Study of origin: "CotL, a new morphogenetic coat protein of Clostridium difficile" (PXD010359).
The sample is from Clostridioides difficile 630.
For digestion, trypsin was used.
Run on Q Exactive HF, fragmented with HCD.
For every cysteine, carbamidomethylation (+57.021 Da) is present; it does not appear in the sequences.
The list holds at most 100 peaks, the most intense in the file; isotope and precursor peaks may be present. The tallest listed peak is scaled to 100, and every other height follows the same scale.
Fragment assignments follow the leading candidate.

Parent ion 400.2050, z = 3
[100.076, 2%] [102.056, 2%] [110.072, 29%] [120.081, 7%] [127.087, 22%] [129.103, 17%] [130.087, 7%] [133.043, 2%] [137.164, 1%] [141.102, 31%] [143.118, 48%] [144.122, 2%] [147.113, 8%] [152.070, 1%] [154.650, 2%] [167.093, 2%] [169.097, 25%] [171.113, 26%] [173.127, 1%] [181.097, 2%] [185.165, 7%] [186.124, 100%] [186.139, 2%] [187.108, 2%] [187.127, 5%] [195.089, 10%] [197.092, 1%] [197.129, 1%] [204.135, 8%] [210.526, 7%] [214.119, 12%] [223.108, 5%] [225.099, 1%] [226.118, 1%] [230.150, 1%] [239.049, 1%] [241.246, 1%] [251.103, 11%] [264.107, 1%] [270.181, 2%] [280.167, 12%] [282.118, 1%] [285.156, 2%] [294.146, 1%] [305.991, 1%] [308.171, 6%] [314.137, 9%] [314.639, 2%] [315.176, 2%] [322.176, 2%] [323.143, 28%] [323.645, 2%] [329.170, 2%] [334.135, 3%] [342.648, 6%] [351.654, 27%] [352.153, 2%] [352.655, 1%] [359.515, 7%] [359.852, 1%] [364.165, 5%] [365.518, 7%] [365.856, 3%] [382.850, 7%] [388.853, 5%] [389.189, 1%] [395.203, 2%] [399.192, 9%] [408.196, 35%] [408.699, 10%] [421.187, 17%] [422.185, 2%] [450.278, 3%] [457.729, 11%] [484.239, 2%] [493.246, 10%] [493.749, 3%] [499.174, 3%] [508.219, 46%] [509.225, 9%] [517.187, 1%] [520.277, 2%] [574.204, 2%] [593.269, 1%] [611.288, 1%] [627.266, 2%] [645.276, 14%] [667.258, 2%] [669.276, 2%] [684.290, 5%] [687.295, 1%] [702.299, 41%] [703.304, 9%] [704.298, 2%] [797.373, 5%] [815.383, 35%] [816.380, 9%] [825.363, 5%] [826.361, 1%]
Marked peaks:
- 147.113: y_1+ +K
- 204.135: y_2+ +G
- 364.165: y_3+ +C
- 421.187: y_4+ +G
- 508.219: y_5+ +S
- 645.276: y_6+ +H
- 323.143: y_6++
- 702.299: y_7+ +G
- 351.654: y_7++
- 815.383: y_8+ +L
- 408.196: y_8++
- 457.729: y_9++ +V
- 493.246: y_10++ +A
- 329.170: y_10+++
- 214.119: b_2+ +NV
- 285.156: b_3+ +A
- 129.103: y_1-H2O+
- 130.087: y_1-NH3+
- 187.108: y_2-NH3+
- 627.266: y_6-H2O+
- 314.137: y_6-H2O++
- 684.290: y_7-H2O+
- 342.648: y_7-H2O++
- 797.373: y_8-H2O+
- 484.239: y_10-H2O++
- 197.092: b_2-NH3+
- 186.124: a_2+
- 143.118: int VA-CO
- 167.093: int GH-CO
- 171.113: int VA
- 195.089: int GH
- 225.099: int HS
- 264.107: int GHS-H2O
- 270.181: int VAV
- 282.118: int GHS
- 308.171: int LGH
- 395.203: int LGHS
- 110.072: imm H
- 133.043: imm C(cam)
- 144.122: int VA-CO isotope
- 187.127: a_2+ isotope
- 314.639: y_6-H2O++ isotope
- 323.645: y_6++ isotope
- 352.153: y_7++ isotope
- 352.655: y_7++ 2nd isotope
- 408.699: y_8++ isotope
- 493.749: y_10++ isotope
- 509.225: y_5+ isotope
- 703.304: y_7+ isotope
- 816.380: y_8+ isotope
Candidate peptides:
  NVAVLGHSGCGK, 99%
Modifications: only the fixed ones
Calculated monoisotopic mass: 1197.5924 Da
Precursor mass error: +0.6 ppm
From protein: Elongation factor G (EF-G) (fusA1, Q18CA6)
Observed mass: 1197.593 Da